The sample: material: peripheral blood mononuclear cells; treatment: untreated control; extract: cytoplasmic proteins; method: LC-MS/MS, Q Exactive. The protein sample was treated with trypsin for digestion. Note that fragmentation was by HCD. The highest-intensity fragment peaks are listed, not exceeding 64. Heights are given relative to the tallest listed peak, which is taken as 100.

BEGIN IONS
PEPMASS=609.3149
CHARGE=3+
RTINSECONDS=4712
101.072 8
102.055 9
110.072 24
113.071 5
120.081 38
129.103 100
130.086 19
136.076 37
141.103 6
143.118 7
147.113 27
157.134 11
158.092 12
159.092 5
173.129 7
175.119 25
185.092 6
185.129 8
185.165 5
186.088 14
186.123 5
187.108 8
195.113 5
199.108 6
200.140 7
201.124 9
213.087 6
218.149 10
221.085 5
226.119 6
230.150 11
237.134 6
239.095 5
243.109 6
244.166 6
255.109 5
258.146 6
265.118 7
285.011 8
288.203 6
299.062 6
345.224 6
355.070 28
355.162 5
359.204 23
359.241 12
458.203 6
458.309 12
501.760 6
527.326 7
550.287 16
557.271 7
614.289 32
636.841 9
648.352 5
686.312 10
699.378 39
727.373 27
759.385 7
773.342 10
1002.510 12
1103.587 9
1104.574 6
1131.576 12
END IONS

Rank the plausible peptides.
[Carbamyl]-EREVGIPPEQSLETAK [very strong, 99%]

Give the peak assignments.
101.072 is imm Q, 102.055 is imm E, 129.103 is y1-H2O, 130.086 is y1-NH3, 147.113 is y1, 200.140 is y2-H2O, 201.124 is y2-NH3, 218.149 is y2, 355.162 is int(PEQ), 458.203 is b3, 501.760 is y9++, 550.287 is y10++, 557.271 is b4, 614.289 is b5, 648.352 is y6, 699.378 is a6, 727.373 is b6, 759.385 is y7-NH3, 1002.510 is y9

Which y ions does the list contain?
y1, y2, y6, y9 and y10.